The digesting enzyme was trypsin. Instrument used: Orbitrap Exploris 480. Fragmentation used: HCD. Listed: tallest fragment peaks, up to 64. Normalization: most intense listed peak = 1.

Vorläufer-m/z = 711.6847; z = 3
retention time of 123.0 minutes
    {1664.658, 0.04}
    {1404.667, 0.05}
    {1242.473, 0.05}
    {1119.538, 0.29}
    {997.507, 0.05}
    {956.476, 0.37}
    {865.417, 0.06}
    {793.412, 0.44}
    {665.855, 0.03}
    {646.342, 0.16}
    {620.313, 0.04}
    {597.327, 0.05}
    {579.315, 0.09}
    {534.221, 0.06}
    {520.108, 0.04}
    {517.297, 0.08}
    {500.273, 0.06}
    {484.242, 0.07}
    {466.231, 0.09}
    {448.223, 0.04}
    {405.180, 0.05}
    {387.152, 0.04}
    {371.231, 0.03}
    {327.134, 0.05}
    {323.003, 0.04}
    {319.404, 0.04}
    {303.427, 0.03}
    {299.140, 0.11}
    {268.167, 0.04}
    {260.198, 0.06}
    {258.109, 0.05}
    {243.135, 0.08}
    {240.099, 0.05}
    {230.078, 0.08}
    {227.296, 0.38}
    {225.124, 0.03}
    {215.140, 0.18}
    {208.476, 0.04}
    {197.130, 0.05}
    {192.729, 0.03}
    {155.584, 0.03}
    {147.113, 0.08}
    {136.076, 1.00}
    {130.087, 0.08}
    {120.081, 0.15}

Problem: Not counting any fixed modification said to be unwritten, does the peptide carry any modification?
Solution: None.

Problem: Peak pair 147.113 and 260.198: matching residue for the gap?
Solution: Subtraction gives 113.085, which matches the residue mass of leucine or isoleucine (L/I) (113.084).

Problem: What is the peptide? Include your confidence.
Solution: ELASTINDGLYYFEQELK - confident

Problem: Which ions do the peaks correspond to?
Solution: 147.113 -> y1; 260.198 -> y2; 517.297 -> y4; 646.342 -> y5; 793.412 -> y6; 956.476 -> y7; 1119.538 -> y8; 1404.667 -> y11; 243.135 -> b2; 130.087 -> y1-NH3; 371.231 -> y3-H2O; 500.273 -> y4-NH3; 225.124 -> b2-H2O; 484.242 -> b5-H2O; 597.327 -> b6-H2O; 215.140 -> a2; 230.078 -> internal ND; 240.099 -> internal EQ-H2O; 258.109 -> internal EQ; 299.140 -> internal YY-CO; 327.134 -> internal YY; 387.152 -> internal EQE; 405.180 -> internal FEQ; 534.221 -> internal FEQE; 120.081 -> imm. F; 136.076 -> imm. Y

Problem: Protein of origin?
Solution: La-related protein 1A (LARP1A, Q940X9), residues 509 to 526; number of other genes with the same peptide: 4.

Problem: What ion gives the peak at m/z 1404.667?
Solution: mz=1404.667; ion=y11; description=the last 11 residues (DGLYYFEQELK), charge 1+

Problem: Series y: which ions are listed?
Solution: y1, y2, y4, y5, y6, y7, y8 and y11.

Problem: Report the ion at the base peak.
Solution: The ion imm. Y accounts for m/z 136.076: the immonium ion of tyrosine.